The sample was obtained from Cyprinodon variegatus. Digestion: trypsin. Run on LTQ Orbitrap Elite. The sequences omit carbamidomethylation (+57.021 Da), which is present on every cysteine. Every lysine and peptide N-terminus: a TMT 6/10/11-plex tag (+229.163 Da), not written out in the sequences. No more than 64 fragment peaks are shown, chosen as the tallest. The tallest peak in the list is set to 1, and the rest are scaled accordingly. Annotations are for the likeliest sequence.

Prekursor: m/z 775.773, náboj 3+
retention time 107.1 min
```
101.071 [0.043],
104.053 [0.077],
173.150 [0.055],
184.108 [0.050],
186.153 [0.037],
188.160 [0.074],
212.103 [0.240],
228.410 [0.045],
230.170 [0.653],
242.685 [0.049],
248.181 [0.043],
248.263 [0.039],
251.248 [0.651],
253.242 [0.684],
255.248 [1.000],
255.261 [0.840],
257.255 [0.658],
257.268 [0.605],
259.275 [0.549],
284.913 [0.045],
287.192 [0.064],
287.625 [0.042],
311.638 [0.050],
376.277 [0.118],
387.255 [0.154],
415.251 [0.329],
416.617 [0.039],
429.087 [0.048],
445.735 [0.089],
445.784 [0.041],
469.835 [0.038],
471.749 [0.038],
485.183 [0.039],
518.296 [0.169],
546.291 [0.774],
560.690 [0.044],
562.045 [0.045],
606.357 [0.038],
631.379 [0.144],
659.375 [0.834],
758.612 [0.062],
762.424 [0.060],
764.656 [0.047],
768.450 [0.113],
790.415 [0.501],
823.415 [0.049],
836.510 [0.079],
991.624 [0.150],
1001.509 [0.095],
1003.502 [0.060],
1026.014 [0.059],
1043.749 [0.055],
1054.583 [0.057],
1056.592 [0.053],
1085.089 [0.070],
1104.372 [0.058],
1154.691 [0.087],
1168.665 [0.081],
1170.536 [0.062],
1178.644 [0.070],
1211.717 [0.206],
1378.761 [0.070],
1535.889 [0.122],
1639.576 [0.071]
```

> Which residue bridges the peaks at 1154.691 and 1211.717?
The gap equals 57.026 and corresponds to glycine (G), which has a residue mass of 57.021.

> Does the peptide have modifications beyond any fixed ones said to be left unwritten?
No, none.

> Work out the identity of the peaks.
376.277  y1
991.624  y5
1154.691  y6
1211.717  y7
606.357  y7^2+
1535.889  y10
768.450  y10^2+
287.192  b1
415.251  b2
546.291  b3
659.375  b4
790.415  b5
1001.509  b7
387.255  a2
518.296  a3
631.379  a4
762.424  a5
101.071  imm(Q)
104.053  imm(M)
230.170  intact tag

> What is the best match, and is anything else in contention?
#1 GQMLMPNIGYGSNKK (prob. 0.99)